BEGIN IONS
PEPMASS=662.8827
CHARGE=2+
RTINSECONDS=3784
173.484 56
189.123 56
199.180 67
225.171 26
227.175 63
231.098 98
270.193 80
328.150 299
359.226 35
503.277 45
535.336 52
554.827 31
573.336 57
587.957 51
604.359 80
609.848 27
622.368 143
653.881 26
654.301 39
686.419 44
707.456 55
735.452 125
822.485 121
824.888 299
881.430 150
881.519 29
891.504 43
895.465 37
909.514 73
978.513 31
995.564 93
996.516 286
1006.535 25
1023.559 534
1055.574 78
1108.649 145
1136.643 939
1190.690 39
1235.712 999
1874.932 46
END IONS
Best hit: RLPPASLSSNLVA
Certainty: 0.99
Could also be: none
Molecular formula: C58H101N17O18
Protein match: Rap guanine nucleotide exchange factor 6 (RAPGEF6, Q8TEU7)
Taxon: Homo sapiens
Observed mass: 1323.751 Da
Residues the ladder does not order: R1-L2, P3-A5
Ion assignments:
ion	m/z
y2	189.123
y5	503.277
y11	1055.574
b2	270.193
b5	535.336
b6	622.368
b7	735.452
b8	822.485
b9	909.514
b10	1023.559
b11	1136.643
b12	1235.712
b6-H2O	604.359
b7-H2O++	359.226
b9-H2O	891.504
b10-NH3	1006.535
b12-NH3++	609.848
a7	707.456
a9	881.519
a10	995.564
a11	1108.649
prec-H2O++	653.881

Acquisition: Taxonomy: Homo sapiens. Sample details: run type: fraction series; strain: SK-N-MC expressing HLA-A*02:01; material: cells; health: Ewing sarcoma; treatment: untreated; extract: HLA class I peptides (bb7.2 immunoprecipitation); fraction: 3. Undigested sample; no protease applied. Recorded on Orbitrap Fusion.